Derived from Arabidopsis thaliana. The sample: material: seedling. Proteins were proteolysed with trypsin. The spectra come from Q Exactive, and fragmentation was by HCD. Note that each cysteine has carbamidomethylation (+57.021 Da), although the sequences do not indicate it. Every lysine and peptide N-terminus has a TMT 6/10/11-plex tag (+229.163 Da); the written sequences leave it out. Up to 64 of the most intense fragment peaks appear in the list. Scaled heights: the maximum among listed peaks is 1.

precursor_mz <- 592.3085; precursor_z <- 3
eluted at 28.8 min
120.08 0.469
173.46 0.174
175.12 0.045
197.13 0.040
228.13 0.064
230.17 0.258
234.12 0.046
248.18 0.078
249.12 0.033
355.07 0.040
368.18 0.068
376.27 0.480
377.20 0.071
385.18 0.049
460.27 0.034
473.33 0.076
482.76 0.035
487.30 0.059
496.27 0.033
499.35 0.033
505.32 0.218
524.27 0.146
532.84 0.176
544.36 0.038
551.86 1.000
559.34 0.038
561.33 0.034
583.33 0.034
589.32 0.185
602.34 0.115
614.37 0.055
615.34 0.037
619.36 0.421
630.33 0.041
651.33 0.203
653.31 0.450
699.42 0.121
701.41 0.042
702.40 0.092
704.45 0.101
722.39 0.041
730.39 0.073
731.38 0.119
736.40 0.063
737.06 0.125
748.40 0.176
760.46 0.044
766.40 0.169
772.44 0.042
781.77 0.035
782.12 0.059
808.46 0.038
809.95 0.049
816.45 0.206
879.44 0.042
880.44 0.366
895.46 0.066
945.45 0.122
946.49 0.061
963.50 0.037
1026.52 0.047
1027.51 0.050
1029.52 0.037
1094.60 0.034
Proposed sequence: M[Oxidation]FEINFENEK
Conf.: high, 99%
Modified residues: oxidation on M1
Elemental formula: C74[13C]8H125N15[15N]2O24S
Monoisotopic mass: 1773.9013 Da
Backbone bonds with an ion: 9 of 9
Peak assignments:
  376.27 y1 +K
  505.32 y2 +E
  619.36 y3 +N
  748.40 y4 +E
  377.20 b1 +M[Oxidation]
  524.27 b2 +F
  653.31 b3 +E
  766.40 b4 +I
  880.44 b5 +N
  1027.51 b6 +F
  487.30 y2-H2O
  602.34 y3-NH3
  730.39 y4-H2O
  731.38 y4-NH3
  460.27 b2-CH4SO
  589.32 b3-CH4SO
  702.40 b4-CH4SO
  816.45 b5-CH4SO
  496.27 a2
  228.13 internal IN
  120.08 Imm-F
  230.17 tag ion